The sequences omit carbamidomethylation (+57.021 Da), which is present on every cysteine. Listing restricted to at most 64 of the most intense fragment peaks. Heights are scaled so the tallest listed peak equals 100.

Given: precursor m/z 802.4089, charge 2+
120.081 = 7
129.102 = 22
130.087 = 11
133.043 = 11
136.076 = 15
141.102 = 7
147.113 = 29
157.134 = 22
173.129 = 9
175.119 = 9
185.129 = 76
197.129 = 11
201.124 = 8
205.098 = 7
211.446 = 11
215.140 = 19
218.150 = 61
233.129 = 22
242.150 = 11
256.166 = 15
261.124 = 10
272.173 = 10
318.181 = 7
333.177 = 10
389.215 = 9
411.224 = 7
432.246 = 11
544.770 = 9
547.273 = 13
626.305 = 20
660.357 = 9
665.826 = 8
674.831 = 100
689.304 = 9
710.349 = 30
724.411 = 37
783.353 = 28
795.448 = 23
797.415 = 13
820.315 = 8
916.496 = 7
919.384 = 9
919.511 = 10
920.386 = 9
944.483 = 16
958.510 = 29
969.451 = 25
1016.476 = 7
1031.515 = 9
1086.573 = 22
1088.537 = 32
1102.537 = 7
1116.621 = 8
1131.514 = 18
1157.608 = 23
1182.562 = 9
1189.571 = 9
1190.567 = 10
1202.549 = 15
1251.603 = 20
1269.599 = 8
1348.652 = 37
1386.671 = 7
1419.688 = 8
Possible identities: {"LAAPYGSFHIDVDAK": "99%"}
Modified residues: none
Calculated mass: 1602.8042 Da
Error: -0.6 ppm
Explained intensity: 60%
Bond coverage: 13 of 14
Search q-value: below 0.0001
Precursor neutral mass: 1602.803 Da
Residues whose order the peaks leave open: L1-A2
Ions assigned: {"147.113": "y(1)", "218.150": "y(2)", "333.177": "y(3)", "432.246": "y(4)", "547.273": "y(5)", "660.357": "y(6)", "797.415": "y(7)", "944.483": "y(8)", "1031.515": "y(9)", "1088.537": "y(10)", "544.770": "y(10) 2+", "1251.603": "y(11)", "626.305": "y(11) 2+", "1348.652": "y(12)", "674.831": "y(12) 2+", "1419.688": "y(13)", "710.349": "y(13) 2+", "185.129": "b(2)", "256.166": "b(3)", "1386.671": "b(13)", "129.102": "y(1)-H2O", "130.087": "y(1)-NH3", "201.124": "y(2)-NH3", "665.826": "y(12)-H2O 2+", "157.134": "a(2)", "233.129": "internal PY-CO", "261.124": "internal PY", "689.304": "internal PYGSFH", "120.081": "imm F", "136.076": "imm Y"}

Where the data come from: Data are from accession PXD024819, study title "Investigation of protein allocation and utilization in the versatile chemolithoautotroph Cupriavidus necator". The biological source of the sample is Cupriavidus necator H16. Digestion of the proteins employed trypsin. Instrument used: Q Exactive HF. Fragmentation used: HCD.